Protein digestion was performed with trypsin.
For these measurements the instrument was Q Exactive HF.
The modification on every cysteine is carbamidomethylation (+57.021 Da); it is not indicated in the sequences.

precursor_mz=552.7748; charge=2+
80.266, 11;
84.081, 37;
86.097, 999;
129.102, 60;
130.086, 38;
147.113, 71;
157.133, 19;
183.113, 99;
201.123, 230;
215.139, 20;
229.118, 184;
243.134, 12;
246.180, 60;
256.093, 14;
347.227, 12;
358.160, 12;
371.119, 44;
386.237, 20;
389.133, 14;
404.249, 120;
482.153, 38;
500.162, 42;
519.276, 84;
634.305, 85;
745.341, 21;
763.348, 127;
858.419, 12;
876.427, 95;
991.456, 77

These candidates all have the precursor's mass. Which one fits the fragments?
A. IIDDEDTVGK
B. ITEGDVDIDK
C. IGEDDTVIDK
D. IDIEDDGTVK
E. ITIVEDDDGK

D fits best. Totals of matched b and y ions: 5 for A, 3 for B, 2 for C, 10 for D and 3 for E.

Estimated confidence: 99%
Peak assignments: 147.113 y1+, 246.180 y2+, 347.227 y3+, 404.249 y4+, 519.276 y5+, 634.305 y6+, 763.348 y7+, 876.427 y8+, 991.456 y9+, 229.118 b2+, 129.102 y1-H2O+, 130.086 y1-NH3+, 386.237 y4-H2O+, 745.341 y7-H2O+, 858.419 y8-H2O+, 201.123 a2+, 215.139 internal-IE-CO, 243.134 internal-IE, 358.160 internal-DIE, 84.081 imm(K-NH3), 86.097 imm(L/I)